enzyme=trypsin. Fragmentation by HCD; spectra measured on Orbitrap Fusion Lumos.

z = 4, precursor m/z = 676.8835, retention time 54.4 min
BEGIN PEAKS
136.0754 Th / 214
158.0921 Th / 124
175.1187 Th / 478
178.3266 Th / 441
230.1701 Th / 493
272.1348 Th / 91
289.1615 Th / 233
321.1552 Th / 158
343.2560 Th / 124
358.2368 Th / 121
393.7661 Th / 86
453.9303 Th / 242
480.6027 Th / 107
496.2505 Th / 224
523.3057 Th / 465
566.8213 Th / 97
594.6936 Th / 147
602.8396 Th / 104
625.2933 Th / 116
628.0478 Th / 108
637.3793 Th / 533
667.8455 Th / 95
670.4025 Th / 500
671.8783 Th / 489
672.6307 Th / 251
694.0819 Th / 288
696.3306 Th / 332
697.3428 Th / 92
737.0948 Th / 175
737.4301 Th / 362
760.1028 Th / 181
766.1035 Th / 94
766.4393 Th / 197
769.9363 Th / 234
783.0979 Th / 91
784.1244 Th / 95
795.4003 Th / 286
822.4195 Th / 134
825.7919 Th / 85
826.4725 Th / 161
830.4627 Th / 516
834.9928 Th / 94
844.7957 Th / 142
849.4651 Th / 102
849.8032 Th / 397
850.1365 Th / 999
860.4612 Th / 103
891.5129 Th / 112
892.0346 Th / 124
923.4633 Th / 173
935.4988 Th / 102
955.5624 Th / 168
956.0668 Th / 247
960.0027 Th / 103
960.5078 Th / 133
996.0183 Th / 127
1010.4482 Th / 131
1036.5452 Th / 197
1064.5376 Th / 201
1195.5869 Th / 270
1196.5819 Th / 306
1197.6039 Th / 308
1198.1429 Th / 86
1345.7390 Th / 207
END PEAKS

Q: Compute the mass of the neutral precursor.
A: 2703.505 Da; that is (m/z − 1.00728) times 4.

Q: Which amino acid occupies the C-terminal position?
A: R (arginine).

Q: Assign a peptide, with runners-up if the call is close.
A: {"[+229.1629]-QK[+229.1629]ASGDSARPVLLQVAESAYR": "firm"}

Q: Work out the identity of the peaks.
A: 637.3793: b14^3+, 830.4627: y15^2+, 670.4025: b15^3+, 230.1701: intact tag, 671.8783: b9-NH3^2+, 175.1187: y1, 523.3057: b6^2+, 737.4301: b17^3+ isotope, 696.3306: y6, 694.0819: b16^3+, 795.4003: y7, 672.6307: prec-NH3^4+, 956.0668: b14^2+ isotope, 453.9303: b9^3+, 769.9363: b11-NH3^2+, 496.2505: y4, 136.0754: Imm-Y, 1345.7390: y12, 1036.5452: y9, 766.4393: b18^3+ isotope, 737.0948: b17^3+, 923.4633: y8, 955.5624: b14^2+, 826.4725: b12-NH3^2+, 321.1552: y2-NH3, 594.6936: b13^3+, 960.5078: y18^2+ isotope, 158.0921: y1-NH3, 625.2933: y5, 960.0027: y18^2+, 566.8213: b7^2+, 834.9928: b12^2+, 766.1035: b18^3+, 783.0979: y20^3+, 393.7661: b3^2+